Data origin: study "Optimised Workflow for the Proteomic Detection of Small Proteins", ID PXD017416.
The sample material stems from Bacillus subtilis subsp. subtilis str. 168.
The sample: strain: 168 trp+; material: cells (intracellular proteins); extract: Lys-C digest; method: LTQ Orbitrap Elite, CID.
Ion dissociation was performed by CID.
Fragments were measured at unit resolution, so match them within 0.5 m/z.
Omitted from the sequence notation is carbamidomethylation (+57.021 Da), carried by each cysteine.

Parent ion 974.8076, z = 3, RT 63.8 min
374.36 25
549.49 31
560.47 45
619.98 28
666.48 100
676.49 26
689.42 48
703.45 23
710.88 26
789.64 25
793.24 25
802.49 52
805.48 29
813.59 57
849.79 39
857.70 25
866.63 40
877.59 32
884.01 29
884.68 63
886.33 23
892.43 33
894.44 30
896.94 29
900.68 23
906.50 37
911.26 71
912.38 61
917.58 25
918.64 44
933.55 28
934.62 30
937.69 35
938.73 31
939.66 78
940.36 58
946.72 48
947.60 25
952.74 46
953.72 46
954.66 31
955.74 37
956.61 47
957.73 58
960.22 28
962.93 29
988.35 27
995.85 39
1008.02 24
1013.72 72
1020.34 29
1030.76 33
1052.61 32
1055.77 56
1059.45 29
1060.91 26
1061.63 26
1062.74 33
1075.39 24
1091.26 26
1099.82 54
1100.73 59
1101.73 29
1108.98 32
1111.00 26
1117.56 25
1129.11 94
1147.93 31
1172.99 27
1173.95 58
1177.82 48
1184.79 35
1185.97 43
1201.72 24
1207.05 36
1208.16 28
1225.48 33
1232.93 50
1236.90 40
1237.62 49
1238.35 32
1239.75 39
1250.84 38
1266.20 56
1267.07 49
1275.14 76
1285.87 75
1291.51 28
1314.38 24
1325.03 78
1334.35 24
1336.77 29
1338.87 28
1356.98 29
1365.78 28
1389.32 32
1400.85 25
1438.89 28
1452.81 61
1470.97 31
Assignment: [Delta:H(2)C(2)]-LALVSGVFAESGQNASSTDEMLEDAVQK
Chance of being right: 80%
Runners-up: none
Precursor neutral mass: 2921.401 Da
Ion assignments:
| m/z | ion |
|---|---|
| 374.36 | y3 |
| 560.47 | y5 |
| 689.42 | y6 |
| 802.49 | y7 |
| 933.55 | y8 |
| 1062.74 | y9 |
| 1365.78 | y12 |
| 1452.81 | y13 |
| 955.74 | y18²⁺ |
| 1020.34 | y19²⁺ |
| 1055.77 | y20²⁺ |
| 1129.11 | y21²⁺ |
| 1207.05 | y23²⁺ |
| 1250.84 | y24²⁺ |
| 1356.98 | y26²⁺ |
| 666.48 | b7 |
| 813.59 | b8 |
| 884.68 | b9 |
| 1013.72 | b10 |
| 1100.73 | b11 |
| 1285.87 | b13 |
| 1470.97 | b15 |
| 995.85 | b20²⁺ |
| 1117.56 | b22²⁺ |
| 1239.75 | b24²⁺ |
| 1275.14 | b25²⁺ |
| 1325.03 | b26²⁺ |
| 549.49 | b6-H2O |
| 866.63 | b9-H2O |
| 1101.73 | b11 M+1 |